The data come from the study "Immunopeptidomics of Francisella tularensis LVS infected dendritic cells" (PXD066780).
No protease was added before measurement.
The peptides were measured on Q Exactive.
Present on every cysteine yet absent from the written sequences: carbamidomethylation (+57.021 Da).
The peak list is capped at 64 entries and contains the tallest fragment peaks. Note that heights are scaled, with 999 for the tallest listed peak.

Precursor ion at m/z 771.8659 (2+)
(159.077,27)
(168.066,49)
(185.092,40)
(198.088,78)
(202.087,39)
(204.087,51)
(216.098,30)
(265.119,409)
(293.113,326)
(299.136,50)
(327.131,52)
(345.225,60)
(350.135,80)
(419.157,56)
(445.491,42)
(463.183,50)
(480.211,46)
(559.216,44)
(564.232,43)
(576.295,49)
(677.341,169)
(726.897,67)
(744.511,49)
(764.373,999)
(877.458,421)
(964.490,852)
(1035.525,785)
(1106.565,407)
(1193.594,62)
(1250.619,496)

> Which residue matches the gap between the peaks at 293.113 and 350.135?
The residue matching the gap of 57.022 is glycine (G), residue mass 57.021.

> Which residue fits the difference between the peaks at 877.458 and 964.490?
The observed gap, 87.032, agrees with the residue mass of serine (S), 87.032.

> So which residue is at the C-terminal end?
The residue is arginine (R).

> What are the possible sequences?
YEGSAASISTCAGLR
Match probability: 0.99

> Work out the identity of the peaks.
764.373,y7
964.490,y9
1035.525,y10
1250.619,y13
877.458,y8
265.119,a2
1106.565,y11
293.113,b2
677.341,y6
350.135,b3
198.088,internal-GSA-H2O
1193.594,y12
345.225,y3
419.157,b4-H2O
576.295,y5
216.098,internal-GSA
159.077,internal-SA